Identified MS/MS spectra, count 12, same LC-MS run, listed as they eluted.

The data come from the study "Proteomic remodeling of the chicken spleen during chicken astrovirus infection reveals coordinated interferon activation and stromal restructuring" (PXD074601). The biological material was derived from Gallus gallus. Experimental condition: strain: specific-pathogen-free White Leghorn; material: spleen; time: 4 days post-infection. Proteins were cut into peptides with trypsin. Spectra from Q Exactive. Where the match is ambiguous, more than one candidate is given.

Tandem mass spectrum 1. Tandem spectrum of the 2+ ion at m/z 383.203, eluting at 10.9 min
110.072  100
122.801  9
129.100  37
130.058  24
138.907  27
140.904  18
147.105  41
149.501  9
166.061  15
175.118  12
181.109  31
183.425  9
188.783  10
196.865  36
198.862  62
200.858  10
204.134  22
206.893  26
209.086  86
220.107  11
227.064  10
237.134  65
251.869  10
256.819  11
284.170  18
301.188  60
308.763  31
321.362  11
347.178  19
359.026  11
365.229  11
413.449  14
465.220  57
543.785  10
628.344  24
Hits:
1. HAAANPGK: strong, 90%
Molecular formula: C32H52N12O10; Theoretical neutral mass: 764.3929 Da; Protein's organism: Gallus gallus; Residues the ladder does not order: A2-N5, G7-K8
Assigned peaks:
| m/z | ion |
|---|---|
| 110.072 | immonium H |
| 301.188 | y3 |
| 465.220 | b5 |
| 181.109 | a2 |
| 628.344 | y7 |
| 204.134 | y2 |

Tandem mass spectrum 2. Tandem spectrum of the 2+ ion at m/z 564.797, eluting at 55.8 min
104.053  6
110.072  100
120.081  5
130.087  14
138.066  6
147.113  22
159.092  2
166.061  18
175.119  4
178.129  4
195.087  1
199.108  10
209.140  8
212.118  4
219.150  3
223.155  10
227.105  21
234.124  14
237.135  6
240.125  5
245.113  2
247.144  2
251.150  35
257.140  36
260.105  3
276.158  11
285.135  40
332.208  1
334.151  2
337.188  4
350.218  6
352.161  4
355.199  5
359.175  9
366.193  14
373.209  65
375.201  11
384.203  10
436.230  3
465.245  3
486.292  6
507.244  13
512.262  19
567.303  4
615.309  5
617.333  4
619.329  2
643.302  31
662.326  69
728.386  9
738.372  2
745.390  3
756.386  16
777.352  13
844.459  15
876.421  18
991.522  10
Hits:
1. HFVQMLPEK: very strong, 99%
Molecular formula: C52H81N13O13S; Theoretical neutral mass: 1127.5798 Da; Protein's organism: Gallus gallus; Residues the ladder does not order: none
Assigned peaks:
| m/z | ion |
|---|---|
| 110.072 | immonium H |
| 373.209 | y3 |
| 285.135 | b2 |
| 257.140 | a2 |
| 643.302 | b5 |
| 147.113 | y1 |
| 227.105 | internal PE |
| 512.262 | b4 |
| 756.386 | b6 |
| 844.459 | y7 |
| 366.193 | b3-H2O |
| 130.087 | y1-NH3 |
| 276.158 | y2 |
| 375.201 | internal FVQ |
| 199.108 | internal PE-CO |
| 991.522 | y8 |
| 384.203 | b3 |
| 359.175 | internal VQM |
| 486.292 | y4 |
| 104.053 | immonium M |
| 615.309 | a5 |
| 120.081 | immonium F |
| 355.199 | y3-H2O |
| 617.333 | y5 |
| 745.390 | y6 |
| 219.150 | internal FV-CO |
| 260.105 | internal QM |
| 738.372 | b6-H2O |
| 247.144 | internal FV |
Probably co-isolated: LHVDPENFR, 2+, precursor 563.79. Ions: y1 175.119, b2 251.150, b3 350.218, y3 436.230, b4 465.245, y5 662.326, y6 777.352, y7 876.421

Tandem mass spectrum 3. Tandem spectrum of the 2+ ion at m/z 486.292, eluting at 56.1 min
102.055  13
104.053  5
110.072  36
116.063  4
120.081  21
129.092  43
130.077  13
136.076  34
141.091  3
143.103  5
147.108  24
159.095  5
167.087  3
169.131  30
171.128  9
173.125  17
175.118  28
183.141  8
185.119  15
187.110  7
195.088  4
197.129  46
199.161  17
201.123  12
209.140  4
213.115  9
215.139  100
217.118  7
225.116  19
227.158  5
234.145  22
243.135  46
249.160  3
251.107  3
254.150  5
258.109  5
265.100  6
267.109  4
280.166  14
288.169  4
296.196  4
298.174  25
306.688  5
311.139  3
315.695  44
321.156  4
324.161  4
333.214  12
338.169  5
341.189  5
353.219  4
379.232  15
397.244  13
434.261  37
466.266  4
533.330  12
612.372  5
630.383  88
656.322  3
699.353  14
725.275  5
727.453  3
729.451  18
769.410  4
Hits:
1. EIVPVTVSK: very strong, 99%
Molecular formula: C44H78N10O14; Theoretical neutral mass: 970.5699 Da; Protein's organism: Gallus gallus; Residues the ladder does not order: E1-I2, S8-K9
Assigned peaks:
| m/z | ion |
|---|---|
| 215.139 | a2 |
| 630.383 | y6 |
| 197.129 | internal VP |
| 243.135 | b2 |
| 315.695 | y6^2+ |
| 434.261 | y4 |
| 298.174 | internal PVT |
| 234.145 | y2 |
| 729.451 | y7 |
| 280.166 | internal PVT-H2O |
| 102.055 | a1 |
| 397.244 | internal VPVT |
| 333.214 | y3 |
| 533.330 | y5 |
| 201.123 | internal VT |
| 217.118 | y2-NH3 |
| 306.688 | y6-H2O^2+ |
| 612.372 | y6-H2O |
| 296.196 | internal VPV |

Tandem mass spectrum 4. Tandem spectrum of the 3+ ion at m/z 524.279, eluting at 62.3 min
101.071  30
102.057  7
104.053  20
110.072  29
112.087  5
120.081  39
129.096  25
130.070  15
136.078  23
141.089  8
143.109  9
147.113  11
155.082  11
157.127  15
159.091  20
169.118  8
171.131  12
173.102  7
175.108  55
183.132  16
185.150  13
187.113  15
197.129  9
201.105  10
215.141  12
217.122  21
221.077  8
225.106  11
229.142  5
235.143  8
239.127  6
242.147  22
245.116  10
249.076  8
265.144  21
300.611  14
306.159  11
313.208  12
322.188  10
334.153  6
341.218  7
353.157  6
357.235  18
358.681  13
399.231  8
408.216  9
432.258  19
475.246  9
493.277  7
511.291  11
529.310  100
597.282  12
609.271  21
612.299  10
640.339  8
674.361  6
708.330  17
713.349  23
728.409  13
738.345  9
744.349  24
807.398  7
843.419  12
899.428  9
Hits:
1. MLSHQFVAQPGLSR: strong, 90%
Molecular formula: C69H111N21O19S; Theoretical neutral mass: 1569.8086 Da; Protein's organism: Gallus gallus; Residues the ladder does not order: M1-Q5, A8-Q9, G11-R14
Assigned peaks:
| m/z | ion |
|---|---|
| 529.310 | y5 |
| 120.081 | immonium F |
| 101.071 | immonium Q |
| 110.072 | immonium H |
| 744.349 | b6 |
| 104.053 | immonium M |
| 432.258 | y4 |
| 728.409 | y7 |
| 597.282 | b5 |
| 843.419 | b7 |
| 640.339 | y6-NH3 |
| 353.157 | internal SHQ |
| 112.087 | immonium R-NH3 |

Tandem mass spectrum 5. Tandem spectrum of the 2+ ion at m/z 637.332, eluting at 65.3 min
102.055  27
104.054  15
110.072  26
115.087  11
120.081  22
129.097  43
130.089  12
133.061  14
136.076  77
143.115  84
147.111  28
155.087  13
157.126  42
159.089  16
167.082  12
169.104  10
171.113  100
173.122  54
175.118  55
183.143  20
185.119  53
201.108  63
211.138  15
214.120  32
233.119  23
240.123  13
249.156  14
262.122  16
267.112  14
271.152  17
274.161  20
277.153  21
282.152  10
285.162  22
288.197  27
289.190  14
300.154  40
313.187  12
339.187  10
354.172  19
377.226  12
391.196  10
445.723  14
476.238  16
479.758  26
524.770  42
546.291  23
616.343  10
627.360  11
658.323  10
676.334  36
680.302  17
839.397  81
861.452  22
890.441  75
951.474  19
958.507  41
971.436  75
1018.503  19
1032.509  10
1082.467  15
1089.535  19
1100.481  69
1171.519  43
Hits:
1. ALAGAPIEMGSTR: strong, 90%
Molecular formula: C53H92N16O18S; Theoretical neutral mass: 1272.6496 Da; Residues the ladder does not order: A1-L2, P6-I7, E8-T12
Assigned peaks:
| m/z | ion |
|---|---|
| 890.441 | y8 |
| 175.118 | y1 |
| 102.055 | immonium E |
| 1089.535 | y11 |
| 1018.503 | y10 |
| 680.302 | y6 |
| 104.054 | immonium M |
| 445.723 | y8^2+ |
| 313.187 | b4 |

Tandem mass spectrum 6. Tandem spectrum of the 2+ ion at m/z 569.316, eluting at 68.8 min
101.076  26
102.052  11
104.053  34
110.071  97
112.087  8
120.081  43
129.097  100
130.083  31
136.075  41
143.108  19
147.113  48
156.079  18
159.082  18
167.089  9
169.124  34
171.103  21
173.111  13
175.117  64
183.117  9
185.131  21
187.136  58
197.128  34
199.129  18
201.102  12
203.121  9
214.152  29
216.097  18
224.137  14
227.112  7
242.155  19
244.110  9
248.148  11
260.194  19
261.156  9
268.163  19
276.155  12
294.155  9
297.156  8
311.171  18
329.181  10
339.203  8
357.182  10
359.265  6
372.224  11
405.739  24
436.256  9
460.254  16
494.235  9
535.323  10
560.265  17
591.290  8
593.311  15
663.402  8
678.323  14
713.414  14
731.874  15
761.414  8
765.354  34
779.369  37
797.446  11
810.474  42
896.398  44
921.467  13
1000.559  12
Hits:
1. HGGELVADVLK: very strong, 99%
Molecular formula: C50H84N14O16; Theoretical neutral mass: 1136.6190 Da; Protein's organism: Gallus gallus; Residues the ladder does not order: G2-L5, A7-D8
Assigned peaks:
| m/z | ion |
|---|---|
| 110.071 | immonium H |
| 147.113 | y1 |
| 779.369 | b8 |
| 260.194 | y2 |
| 593.311 | b6 |
| 1000.559 | y10 |
| 494.235 | b5 |
| 297.156 | b6^2+ |
| 359.265 | y3 |

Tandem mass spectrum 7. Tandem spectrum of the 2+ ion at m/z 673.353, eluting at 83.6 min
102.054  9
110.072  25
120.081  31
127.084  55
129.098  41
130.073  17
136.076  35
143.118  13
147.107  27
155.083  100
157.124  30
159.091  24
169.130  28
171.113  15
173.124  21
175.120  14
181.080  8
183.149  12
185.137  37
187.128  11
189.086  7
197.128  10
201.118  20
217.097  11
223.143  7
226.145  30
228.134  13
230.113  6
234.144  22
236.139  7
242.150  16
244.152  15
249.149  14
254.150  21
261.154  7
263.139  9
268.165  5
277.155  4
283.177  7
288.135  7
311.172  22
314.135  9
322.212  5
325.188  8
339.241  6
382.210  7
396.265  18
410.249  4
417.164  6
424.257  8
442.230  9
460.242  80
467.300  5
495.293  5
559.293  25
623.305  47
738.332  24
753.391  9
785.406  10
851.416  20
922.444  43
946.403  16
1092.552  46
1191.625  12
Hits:
1. GPVGLAIDYPESK: very strong, 99%
Molecular formula: C61H96N14O20; Theoretical neutral mass: 1344.6925 Da; Protein's organism: Gallus gallus; Residues the ladder does not order: G1-P2, P10-E11, S12-K13
Assigned peaks:
| m/z | ion |
|---|---|
| 155.083 | b2 |
| 460.242 | y4 |
| 127.084 | a2 |
| 623.305 | y5 |
| 1092.552 | y10 |
| 922.444 | y8 |
| 136.076 | immonium Y |
| 738.332 | y6 |
| 311.172 | b4 |
| 234.144 | y2 |
| 254.150 | b3 |
| 851.416 | y7 |
| 242.150 | internal GLA |
| 171.113 | internal GL |
| 143.118 | internal GL-CO |
| 1191.625 | y11 |
| 197.128 | internal PV |
| 442.230 | y4-H2O |
| 102.054 | immonium E |
| 314.135 | internal PES |
| 424.257 | b5 |
| 283.177 | a4 |
| 236.139 | b3-H2O |
| 467.300 | a6 |
| 495.293 | b6 |

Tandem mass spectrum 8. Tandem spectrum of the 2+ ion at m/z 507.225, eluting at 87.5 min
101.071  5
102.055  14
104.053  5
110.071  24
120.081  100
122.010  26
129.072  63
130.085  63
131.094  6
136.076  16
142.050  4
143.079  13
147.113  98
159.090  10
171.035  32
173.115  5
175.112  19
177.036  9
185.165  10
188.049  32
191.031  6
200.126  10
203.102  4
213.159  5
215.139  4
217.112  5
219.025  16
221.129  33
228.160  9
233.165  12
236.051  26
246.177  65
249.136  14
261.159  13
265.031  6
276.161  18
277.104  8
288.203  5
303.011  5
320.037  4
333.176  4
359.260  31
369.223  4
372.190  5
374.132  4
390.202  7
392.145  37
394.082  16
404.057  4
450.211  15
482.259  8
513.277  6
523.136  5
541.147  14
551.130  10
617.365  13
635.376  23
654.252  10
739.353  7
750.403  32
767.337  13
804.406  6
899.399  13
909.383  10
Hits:
1. NC(mmts)DEFLVK: very strong, 99%
Molecular formula: C43H68N10O14S2; Theoretical neutral mass: 1012.4358 Da; Protein's organism: Gallus gallus; Residues the ladder does not order: E4-V7
Assigned peaks:
| m/z | ion |
|---|---|
| 120.081 | immonium F |
| 147.113 | y1 |
| 130.085 | y1-NH3 |
| 392.145 | internal DEF |
| 750.403 | y6 |
| 236.051 | a2 |
| 635.376 | y5 |
| 102.055 | immonium E |
| 899.399 | y7 |
| 617.365 | y5-H2O |
| 261.159 | internal FL |
| 233.165 | internal FL-CO |
| 185.165 | internal LV-CO |
| 390.202 | internal EFL |
| 265.031 | internal C(mmts)D |
| 213.159 | internal LV |
| 372.190 | internal EFL-H2O |
| 374.132 | internal DEF-H2O |

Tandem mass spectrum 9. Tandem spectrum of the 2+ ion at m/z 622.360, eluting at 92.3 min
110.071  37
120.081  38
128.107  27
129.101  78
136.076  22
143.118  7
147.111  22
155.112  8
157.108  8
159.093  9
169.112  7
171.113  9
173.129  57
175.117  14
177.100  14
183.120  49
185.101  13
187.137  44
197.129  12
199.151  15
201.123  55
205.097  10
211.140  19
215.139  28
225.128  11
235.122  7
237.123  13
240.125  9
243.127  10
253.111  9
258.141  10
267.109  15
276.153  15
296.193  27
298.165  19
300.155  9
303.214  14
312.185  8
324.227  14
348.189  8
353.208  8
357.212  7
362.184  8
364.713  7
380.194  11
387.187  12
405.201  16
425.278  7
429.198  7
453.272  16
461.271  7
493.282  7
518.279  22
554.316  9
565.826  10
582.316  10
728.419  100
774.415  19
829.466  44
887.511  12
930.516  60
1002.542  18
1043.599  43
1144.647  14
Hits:
1. VTLTTPLLEEK: very strong, 99%
Molecular formula: C56H98N12O19; Theoretical neutral mass: 1242.7071 Da; Residues the ladder does not order: P6-L7
Assigned peaks:
| m/z | ion |
|---|---|
| 728.419 | y6 |
| 129.101 | y1-H2O |
| 930.516 | y8 |
| 173.129 | a2 |
| 201.123 | b2 |
| 829.466 | y7 |
| 1043.599 | y9 |
| 296.193 | b3-H2O |
| 518.279 | y4 |
| 147.111 | y1 |
| 453.272 | internal PLLE |
| 405.201 | y3 |
| 276.153 | y2 |
| 324.227 | internal PLL |
| 1144.647 | y10 |
| 387.187 | y3-H2O |
| 258.141 | y2-H2O |
| 582.316 | internal PLLEE |
| 300.155 | internal TTP |
| 364.713 | y6^2+ |
| 425.278 | internal TPLL |

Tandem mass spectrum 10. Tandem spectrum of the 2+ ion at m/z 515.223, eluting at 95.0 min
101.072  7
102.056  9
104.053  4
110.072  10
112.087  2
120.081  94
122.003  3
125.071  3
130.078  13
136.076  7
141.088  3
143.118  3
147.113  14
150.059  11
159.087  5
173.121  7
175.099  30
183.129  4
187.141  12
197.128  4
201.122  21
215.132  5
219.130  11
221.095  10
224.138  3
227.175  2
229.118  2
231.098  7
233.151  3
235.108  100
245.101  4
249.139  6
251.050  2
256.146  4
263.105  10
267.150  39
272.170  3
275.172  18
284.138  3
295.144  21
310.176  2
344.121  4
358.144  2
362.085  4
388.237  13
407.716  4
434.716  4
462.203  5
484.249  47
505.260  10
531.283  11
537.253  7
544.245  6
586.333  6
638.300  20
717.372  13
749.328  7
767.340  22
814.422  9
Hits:
1. DFETC(mmts)LGAK: very strong, 98%
Molecular formula: C43H68N10O15S2; Theoretical neutral mass: 1028.4307 Da; Residues the ladder does not order: D1-F2, C5-L6, G7-A8
Assigned peaks:
| m/z | ion |
|---|---|
| 235.108 | a2 |
| 120.081 | immonium F |
| 767.340 | y7 |
| 201.122 | y2-NH3 |
| 638.300 | y6 |
| 275.172 | y3 |
| 147.113 | y1 |
| 263.105 | b2 |
| 102.056 | immonium E |
| 537.253 | y5 |
| 749.328 | y7-H2O |
| 231.098 | internal ET |
| 251.050 | internal TC(mmts) |

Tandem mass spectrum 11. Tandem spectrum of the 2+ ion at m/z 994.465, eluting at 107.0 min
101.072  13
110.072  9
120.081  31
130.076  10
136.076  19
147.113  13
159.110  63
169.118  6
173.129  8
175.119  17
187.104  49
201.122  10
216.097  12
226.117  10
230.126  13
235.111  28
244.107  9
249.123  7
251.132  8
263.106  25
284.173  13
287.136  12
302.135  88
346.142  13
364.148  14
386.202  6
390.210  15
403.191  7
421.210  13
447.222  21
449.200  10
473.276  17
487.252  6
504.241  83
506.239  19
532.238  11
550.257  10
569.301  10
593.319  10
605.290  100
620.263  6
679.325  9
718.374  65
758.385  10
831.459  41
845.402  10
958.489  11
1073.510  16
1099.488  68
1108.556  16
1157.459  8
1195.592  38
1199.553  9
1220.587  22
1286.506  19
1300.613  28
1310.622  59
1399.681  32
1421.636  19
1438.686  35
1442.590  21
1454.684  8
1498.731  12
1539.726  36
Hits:
1. SVDFTQDSNYLLTGGQDK: very strong, 99%
Molecular formula: C85H130N22O33; Theoretical neutral mass: 1986.9171 Da; Protein's organism: Gallus gallus; Residues the ladder does not order: S1-V2, N9-Y10, G15-D17
Assigned peaks:
| m/z | ion |
|---|---|
| 605.290 | y6 |
| 302.135 | b3 |
| 504.241 | y5 |
| 718.374 | y7 |
| 159.110 | a2 |
| 1310.622 | y12 |
| 187.104 | b2 |
| 831.459 | y8 |
| 1195.592 | y11 |
| 1539.726 | y14 |
| 1438.686 | y13 |
| 120.081 | immonium F |
| 447.222 | y4 |
| 136.076 | immonium Y |
| 1421.636 | y13-NH3 |
| 1108.556 | y10 |
| 364.148 | internal DFT |
| 421.210 | a4 |
| 147.113 | y1 |
| 101.072 | immonium Q |
| 346.142 | internal DFT-H2O |
| 216.097 | internal TGG |
| 532.238 | b5-H2O |
| 449.200 | b4 |
| 550.257 | b5 |
| 1157.459 | b10 |
| 249.123 | internal FT |

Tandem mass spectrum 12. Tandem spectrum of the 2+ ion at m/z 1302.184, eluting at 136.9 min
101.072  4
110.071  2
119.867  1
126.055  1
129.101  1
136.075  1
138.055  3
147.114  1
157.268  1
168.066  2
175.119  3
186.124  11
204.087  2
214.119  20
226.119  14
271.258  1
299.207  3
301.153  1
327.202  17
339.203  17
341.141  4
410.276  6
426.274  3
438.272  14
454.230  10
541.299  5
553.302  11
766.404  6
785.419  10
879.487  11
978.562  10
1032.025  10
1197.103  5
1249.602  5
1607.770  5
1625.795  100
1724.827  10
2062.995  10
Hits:
1. NVLVDPQLVPGGGAAEMAVSHALTEK: strong, 90%
Molecular formula: C113H187N31O37S; Theoretical neutral mass: 2602.3425 Da; Protein's organism: Gallus gallus; Residues the ladder does not order: N1-V2, P6-Q7, P10-V19, S20-E25
Assigned peaks:
| m/z | ion |
|---|---|
| 1625.795 | y17 |
| 214.119 | b2 |
| 339.203 | internal PQL |
| 327.202 | b3 |
| 226.119 | internal PQ |
| 438.272 | internal PQLV |
| 879.487 | b8 |
| 186.124 | a2 |
| 1032.025 | y21^2+ |
| 978.562 | b9 |
| 785.419 | y7 |
| 454.230 | internal DPQL |
| 766.404 | b7 |
| 1607.770 | y17-H2O |
| 541.299 | b5 |
| 101.072 | immonium Q |
| 426.274 | b4 |
| 299.207 | a3 |
| 110.071 | immonium H |
| 129.101 | y1-H2O |
| 147.114 | y1 |